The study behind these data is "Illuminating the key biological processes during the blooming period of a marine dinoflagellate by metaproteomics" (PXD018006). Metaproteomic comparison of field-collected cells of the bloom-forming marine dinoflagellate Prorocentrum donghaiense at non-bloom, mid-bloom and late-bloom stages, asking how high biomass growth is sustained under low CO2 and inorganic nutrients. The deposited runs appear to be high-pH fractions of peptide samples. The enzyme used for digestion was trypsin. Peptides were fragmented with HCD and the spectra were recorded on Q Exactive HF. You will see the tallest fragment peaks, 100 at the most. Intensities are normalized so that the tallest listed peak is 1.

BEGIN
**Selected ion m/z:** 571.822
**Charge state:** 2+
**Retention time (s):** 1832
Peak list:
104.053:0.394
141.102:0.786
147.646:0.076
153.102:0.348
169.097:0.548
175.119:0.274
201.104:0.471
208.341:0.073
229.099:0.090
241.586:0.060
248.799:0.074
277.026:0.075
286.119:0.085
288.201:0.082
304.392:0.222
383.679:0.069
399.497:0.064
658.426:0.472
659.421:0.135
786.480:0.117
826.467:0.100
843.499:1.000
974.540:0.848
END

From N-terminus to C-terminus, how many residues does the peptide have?
Residues: 11.

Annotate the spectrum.
175.119: y1+ | 288.201: y2+ | 658.426: y6+ | 786.480: y7+ | 843.499: y8+ | 974.540: y9+ | 169.097: b2+ | 826.467: y8-NH3+ | 141.102: a2+ | 201.104: internal PM-CO | 229.099: internal PM | 286.119: internal PMG | 104.053: immonium M

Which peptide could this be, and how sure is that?
APMGQGTVLLR (near certain, 99%)

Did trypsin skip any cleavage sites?
None present.

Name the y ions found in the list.
y1, y2, y6, y7, y8 and y9.